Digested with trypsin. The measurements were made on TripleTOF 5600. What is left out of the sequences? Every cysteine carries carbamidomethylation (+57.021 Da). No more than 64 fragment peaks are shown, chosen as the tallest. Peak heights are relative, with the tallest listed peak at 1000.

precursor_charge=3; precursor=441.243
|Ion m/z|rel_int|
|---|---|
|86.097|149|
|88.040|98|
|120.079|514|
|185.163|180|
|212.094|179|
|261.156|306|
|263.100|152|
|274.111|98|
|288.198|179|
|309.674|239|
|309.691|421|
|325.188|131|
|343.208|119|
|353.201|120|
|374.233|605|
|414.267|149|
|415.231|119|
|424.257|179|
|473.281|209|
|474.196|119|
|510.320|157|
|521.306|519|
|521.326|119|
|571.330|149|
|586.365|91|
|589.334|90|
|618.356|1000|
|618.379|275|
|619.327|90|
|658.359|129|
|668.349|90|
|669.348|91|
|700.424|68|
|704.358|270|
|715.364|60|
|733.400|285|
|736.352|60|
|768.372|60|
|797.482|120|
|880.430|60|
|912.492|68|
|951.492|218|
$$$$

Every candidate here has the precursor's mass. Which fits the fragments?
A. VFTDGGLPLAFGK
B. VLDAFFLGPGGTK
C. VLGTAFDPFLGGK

Choice C, VLGTAFDPFLGGK. A count of matched b and y ions gives 0 for A, 0 for B and 8 for C.

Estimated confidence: very high
Peaks accounted for:
- 261.156: y3
- 374.233: y4
- 521.306: y5
- 618.356: y6
- 733.400: y7
- 951.492: y9
- 589.334: b6
- 704.358: b7
- 715.364: y7-H2O
- 424.257: b5-H2O
- 571.330: b6-H2O
- 185.163: a2
- 263.100: FD internal
- 415.231: PFLG internal
- 86.097: imm L/I
- 88.040: imm D
- 120.079: imm F